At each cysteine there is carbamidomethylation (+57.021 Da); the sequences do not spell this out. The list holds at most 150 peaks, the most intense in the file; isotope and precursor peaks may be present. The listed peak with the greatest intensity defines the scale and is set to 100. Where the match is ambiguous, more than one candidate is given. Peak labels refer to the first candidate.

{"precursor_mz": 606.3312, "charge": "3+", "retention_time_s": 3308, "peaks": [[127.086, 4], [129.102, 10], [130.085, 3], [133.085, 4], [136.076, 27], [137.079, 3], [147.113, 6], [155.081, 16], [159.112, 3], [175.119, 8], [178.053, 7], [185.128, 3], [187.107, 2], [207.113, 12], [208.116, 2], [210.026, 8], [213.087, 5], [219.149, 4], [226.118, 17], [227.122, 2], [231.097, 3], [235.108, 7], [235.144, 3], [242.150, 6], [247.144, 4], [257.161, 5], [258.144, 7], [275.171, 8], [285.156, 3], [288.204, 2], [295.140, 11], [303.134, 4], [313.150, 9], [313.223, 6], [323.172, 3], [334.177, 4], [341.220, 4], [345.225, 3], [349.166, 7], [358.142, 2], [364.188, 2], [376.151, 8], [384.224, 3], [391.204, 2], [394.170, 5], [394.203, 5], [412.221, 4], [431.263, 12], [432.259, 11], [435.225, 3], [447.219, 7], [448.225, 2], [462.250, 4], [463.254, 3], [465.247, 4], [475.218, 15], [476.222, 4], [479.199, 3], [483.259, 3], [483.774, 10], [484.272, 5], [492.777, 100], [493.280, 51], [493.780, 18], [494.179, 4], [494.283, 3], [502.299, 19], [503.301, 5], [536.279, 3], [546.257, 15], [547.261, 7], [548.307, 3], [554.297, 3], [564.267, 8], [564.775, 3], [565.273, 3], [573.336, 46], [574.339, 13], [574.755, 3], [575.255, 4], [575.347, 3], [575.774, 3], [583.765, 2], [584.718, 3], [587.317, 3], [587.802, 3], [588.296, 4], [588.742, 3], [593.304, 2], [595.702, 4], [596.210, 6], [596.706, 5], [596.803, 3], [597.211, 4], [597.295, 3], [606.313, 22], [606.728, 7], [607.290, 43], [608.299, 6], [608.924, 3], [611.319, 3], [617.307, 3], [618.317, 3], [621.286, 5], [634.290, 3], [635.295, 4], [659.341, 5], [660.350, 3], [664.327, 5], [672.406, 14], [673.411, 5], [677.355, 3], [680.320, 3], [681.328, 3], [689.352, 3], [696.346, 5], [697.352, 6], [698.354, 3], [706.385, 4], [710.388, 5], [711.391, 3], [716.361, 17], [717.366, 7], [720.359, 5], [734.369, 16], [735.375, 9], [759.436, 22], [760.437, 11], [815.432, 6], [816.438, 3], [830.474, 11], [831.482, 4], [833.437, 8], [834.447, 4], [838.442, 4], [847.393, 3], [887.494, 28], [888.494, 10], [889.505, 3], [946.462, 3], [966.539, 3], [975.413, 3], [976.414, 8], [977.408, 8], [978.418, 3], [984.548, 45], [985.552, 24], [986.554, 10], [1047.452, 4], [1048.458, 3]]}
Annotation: 492.777 y(11)++, 493.280 y(11)++ M+1, 573.336 y(6), 984.548 y(11), 887.494 y(10), 136.076 immonium Y, 985.552 y(11) M+1, 759.436 y(8), 502.299 y(5), 493.780 y(11)++ M+2, 716.361 b(7)-H2O, 226.118 int(PGA), 734.369 b(7), 155.081 int(PG), 546.257 b(5)-H2O, 475.218 b(4)-H2O, 672.406 y(7), 574.339 y(6) M+1, 431.263 y(4), 760.437 y(8) M+1, 830.474 y(9), 888.494 y(10) M+1, 129.102 y(1)-H2O, 483.774 y(11)-H2O++, 986.554 y(11) M+2, 313.150 int(PGAS), 735.375 b(7) M+1, 833.437 b(8), 275.171 y(2), 564.267 b(5), 376.151 b(3)-H2O, 547.261 b(5)-H2O M+1, 258.144 y(2)-NH3, 717.366 b(7)-H2O M+1, 242.150 int(ALG), 147.113 y(1), 815.432 b(8)-H2O, 484.272 y(11)-H2O++ M+1, 659.341 b(6)-H2O, 673.411 y(7) M+1, 503.301 y(5) M+1, 213.087 b(2)-H2O, 257.161 y(2)-H2O, 341.220 int(VALG), 831.482 y(9) M+1, 334.177 int(YVA), 834.447 b(8) M+1, 412.221 int(PGASV), 476.222 b(4)-H2O M+1, 127.086 int(PG-CO), 159.112 int(SV-CO), 816.438 b(8)-H2O M+1, 483.259 int(PGASVA), 137.079 immonium Y M+1, 565.273 b(5) M+1, 677.355 b(6), 966.539 y(11)-H2O, 435.225 int(TYVA), 575.347 y(6) M+2, 494.283 y(11)++ M+3, 231.097 b(2), 185.128 int(AL), 889.505 y(10) M+2, 285.156 int(GVQ), 130.085 y(1)-NH3, 660.350 b(6)-H2O M+1, 364.188 int(TYV), 227.122 int(PGA) M+1, 187.107 int(SV)
ID: ETYVALGVPGASVAAGVQK
Reliability: firm
Next best: nothing close
Molecular formula: C81H133N21O26; Monoisotopic mass: 1815.9731 Da; Precursor error: -0.7 ppm; Intensity explained: 66%; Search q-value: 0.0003; Protein match: C-phycocyanin beta subunit (cpcB, Q54714); Position in protein: 115-133; Order not shown by the fragments: E1-T2, Y3-A5, G16-V17

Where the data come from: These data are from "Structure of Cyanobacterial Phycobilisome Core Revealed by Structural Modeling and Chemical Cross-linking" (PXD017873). The biological material was derived from Synechocystis sp. PCC 6803 substr. GT-S. Experimental condition: treatment: BS3 chemical cross-linking. Protease: trypsin. The peptides were measured on Q Exactive HF.